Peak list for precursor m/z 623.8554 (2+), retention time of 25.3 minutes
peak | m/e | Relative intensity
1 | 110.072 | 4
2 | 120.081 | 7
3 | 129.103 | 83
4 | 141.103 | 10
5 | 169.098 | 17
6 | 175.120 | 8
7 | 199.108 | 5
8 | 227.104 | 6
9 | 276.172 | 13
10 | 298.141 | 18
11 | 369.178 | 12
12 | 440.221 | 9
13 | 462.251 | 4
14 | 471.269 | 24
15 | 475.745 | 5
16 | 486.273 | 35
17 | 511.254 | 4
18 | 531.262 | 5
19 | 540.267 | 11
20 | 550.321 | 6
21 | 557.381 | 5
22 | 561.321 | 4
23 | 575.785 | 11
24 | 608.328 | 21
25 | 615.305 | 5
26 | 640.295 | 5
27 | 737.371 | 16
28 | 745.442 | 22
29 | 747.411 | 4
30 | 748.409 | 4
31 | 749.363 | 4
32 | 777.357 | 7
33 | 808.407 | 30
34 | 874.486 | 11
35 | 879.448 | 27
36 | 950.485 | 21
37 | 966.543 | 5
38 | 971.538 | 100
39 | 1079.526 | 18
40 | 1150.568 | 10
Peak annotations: 175.120 = y1 +R, 557.381 = y5, 745.442 = y7 +GM, 874.486 = y8 +E, 971.538 = y9 +P, 486.273 = y9^2, 550.321 = y10^2 +K, 276.172 = b2 +FK, 120.081 = imm. F
Rank 1: FKPEGMGLIVR - 99%
Mods: none; Formula: C57H95N15O14S; Calculated monoisotopic mass: 1245.6904 Da; Precursor mass error: +4.7 ppm

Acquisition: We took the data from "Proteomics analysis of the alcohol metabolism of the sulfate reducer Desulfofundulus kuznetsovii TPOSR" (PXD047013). Sample species: Desulfofundulus sp. TPOSR. Sample conditions: strain: TPOSR (DSM 110707); genome: GCF_011393055.1; material: cells; treatment: lactate (20 mM) as electron donor; time: mid-exponential phase. Proteolysis was carried out with trypsin. For these measurements the instrument was Orbitrap Exploris 480 and fragmentation was done by HCD.